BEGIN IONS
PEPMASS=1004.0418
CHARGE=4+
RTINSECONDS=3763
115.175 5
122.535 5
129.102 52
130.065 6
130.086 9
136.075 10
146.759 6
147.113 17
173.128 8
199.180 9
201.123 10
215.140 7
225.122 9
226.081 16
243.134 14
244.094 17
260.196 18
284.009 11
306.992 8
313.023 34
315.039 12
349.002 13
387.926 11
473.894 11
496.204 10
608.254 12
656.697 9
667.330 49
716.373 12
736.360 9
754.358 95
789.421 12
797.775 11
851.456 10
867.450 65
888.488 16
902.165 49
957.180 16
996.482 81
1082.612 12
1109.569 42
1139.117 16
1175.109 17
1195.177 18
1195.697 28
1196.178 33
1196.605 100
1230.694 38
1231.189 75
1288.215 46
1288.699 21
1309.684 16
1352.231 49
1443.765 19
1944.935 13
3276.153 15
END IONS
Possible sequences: {"ILKPGGIWINLGPLLYHFENLANELSIELSYEDIK picked at isotope +1": "strong"}
Chemical formula: C189H291N43O53; Calculated monoisotopic mass: 4011.1397 Da; Share of listed intensity explained: 64%; Protein's organism: Homo sapiens; Precursor neutral mass: 4012.138 Da (M+1 peak)
Explained peaks: 129.102 is y1-H2O | 130.086 is y1-NH3 | 136.075 is Y immonium | 147.113 is y1 | 173.128 is int LS-CO | 199.180 is a2 | 201.123 is int LS | 215.140 is int EL-CO | 225.122 is int EL-H2O | 226.081 is int EN-H2O | 243.134 is int EL | 244.094 is int EN | 260.196 is y2 | 667.330 is y5 | 736.360 is y6-H2O | 754.358 is y6 | 867.450 is y7 | 996.482 is y8 | 1109.569 is y9 | 1195.177 is b21++ | 1196.605 is y10 | 1230.694 is b22++ | 1231.189 is b22++ isotope | 1309.684 is y11 | 1352.231 is b24++ | 1443.765 is b26-NH3++

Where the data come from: Species sampled: Homo sapiens. The proteins were cleaved with trypsin. Fragmented by HCD.